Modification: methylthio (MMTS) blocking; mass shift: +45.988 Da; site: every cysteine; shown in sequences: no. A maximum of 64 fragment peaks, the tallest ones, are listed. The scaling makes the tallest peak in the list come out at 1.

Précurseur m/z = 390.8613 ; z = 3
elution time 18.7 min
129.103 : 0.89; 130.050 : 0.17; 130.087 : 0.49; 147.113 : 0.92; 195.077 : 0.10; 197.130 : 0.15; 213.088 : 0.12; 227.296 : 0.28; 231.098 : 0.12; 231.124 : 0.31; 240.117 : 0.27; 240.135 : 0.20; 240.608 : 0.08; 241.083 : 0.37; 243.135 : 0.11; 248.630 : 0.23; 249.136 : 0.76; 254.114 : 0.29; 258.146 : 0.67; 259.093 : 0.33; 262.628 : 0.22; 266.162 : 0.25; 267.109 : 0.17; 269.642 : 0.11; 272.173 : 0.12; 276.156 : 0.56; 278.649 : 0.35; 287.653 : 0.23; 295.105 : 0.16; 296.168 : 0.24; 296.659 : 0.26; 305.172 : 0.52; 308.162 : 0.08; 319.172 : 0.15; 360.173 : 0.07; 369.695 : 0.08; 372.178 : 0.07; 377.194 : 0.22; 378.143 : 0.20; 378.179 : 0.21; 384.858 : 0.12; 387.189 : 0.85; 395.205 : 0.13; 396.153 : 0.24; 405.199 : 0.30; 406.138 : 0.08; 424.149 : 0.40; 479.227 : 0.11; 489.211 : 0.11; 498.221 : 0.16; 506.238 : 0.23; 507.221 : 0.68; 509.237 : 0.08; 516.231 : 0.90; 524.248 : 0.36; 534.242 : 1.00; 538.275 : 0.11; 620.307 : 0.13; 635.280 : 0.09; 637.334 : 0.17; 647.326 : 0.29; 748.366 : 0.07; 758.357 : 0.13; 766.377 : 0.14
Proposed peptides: {"KHEELEEEK": "99%"}
Chemical formula: C49H79N13O20 | Calculated mass: 1169.5564 Da | Intensity explained: 71% | Observed mass: 1169.562 Da | Order not fixed by the main ion series: K1-H2
Peak assignments: 129.103 is y1-H2O, 130.087 is y1-NH3, 147.113 is y1, 231.098 is EE-CO internal, 241.083 is EE-H2O internal, 243.135 is EL internal, 249.136 is b2-NH3, 254.114 is b4-NH3^2, 258.146 is y2-H2O, 259.093 is EE internal, 262.628 is b4^2, 266.162 is b2, 267.109 is HE internal, 276.156 is y2, 319.172 is b5^2, 372.178 is EEL internal, 377.194 is b3-H2O, 378.143 is HEE-H2O internal, 378.179 is b3-NH3, 384.858 is prec-H2O^3, 387.189 is y3-H2O, 395.205 is b3, 396.153 is HEE internal, 405.199 is y3, 506.238 is b4-H2O, 507.221 is b4-NH3, 509.237 is HEEL internal, 516.231 is y4-H2O, 524.248 is b4, 534.242 is y4, 620.307 is b5-NH3, 637.334 is b5, 647.326 is y5, 748.366 is b6-H2O, 758.357 is y6-H2O, 766.377 is b6

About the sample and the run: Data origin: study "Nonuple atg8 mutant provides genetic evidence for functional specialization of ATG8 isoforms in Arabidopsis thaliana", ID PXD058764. Taxon: Arabidopsis thaliana. The peptides come from proteins digested with trypsin. Tandem mass spectra were obtained on Orbitrap Exploris 480 by means of HCD fragmentation.